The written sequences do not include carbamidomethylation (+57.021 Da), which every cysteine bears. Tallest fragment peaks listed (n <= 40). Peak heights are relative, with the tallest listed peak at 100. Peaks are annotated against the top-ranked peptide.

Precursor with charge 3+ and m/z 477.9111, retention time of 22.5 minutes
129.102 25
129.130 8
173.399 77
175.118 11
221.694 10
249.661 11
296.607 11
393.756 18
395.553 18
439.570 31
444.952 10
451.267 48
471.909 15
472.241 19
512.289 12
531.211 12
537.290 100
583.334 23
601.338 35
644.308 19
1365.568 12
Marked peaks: y1 = 175.118, y7^2+ = 393.756, y12^3+ = 439.570, y8^2+ = 451.267, precursor-H2O^3+ = 471.909, precursor-NH3^3+ = 472.241, b5 = 531.211, y10^2+ = 537.290, y11^2+ = 601.338
Call: DDKGDDRGVVSLR (90%)
Mods: none
Molecular formula: C57H98N20O23
Mass error: +0.1 ppm
Matched intensity: 55%
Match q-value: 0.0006
Taxon: Ferrimicrobium acidiphilum
Measured neutral mass: 1430.711 Da

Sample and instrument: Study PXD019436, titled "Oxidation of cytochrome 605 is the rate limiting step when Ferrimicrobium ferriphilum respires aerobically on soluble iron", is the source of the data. The sample under study is from Ferrimicrobium acidiphilum DSM 19497. Experimental condition: run type: fraction series; strain: DSM 19497; material: cells; fraction: basic reverse phase fraction 03. Proteolytic enzyme: trypsin. MS2 spectra: HCD, acquired on Orbitrap Fusion.